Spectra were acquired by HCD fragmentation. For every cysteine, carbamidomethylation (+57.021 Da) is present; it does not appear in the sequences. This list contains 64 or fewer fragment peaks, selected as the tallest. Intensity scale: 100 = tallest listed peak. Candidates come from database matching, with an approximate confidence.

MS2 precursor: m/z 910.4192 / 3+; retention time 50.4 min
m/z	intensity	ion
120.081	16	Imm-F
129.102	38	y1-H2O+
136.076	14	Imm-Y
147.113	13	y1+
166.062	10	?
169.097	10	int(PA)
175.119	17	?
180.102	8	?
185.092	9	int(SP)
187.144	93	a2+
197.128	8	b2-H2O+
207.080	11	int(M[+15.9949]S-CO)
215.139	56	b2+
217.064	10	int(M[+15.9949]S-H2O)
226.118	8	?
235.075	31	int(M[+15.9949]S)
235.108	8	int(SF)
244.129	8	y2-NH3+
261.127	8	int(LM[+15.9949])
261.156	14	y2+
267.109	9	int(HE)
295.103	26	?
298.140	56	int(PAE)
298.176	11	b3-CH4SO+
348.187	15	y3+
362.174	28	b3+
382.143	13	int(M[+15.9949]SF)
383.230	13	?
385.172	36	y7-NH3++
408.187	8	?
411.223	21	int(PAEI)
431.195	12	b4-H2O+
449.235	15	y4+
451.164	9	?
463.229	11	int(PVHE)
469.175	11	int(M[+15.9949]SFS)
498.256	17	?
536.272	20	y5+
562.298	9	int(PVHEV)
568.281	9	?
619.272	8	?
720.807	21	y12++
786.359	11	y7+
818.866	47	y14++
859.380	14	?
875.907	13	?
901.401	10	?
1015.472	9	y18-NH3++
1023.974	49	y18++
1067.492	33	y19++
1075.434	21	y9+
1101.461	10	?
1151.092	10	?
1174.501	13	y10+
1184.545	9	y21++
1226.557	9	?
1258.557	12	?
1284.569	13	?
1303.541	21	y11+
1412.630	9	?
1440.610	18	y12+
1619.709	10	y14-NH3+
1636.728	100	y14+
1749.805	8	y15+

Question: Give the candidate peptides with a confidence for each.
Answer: TLM[+15.9949]SFSPAEIPVHEVECSYSTSNK (near certain)

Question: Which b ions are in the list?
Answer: b2 and b3.

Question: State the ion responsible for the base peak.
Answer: What appears at m/z 1636.728 is y14+, namely the last 14 residues (PVHEVECSYSTSNK), charge 1+.

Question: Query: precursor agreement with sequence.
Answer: The mass error is -0.1 ppm, as the calculated m/z is 910.4193.

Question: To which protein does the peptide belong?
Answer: Integrin alpha-L (ITGAL, P20701), residues 620 to 643.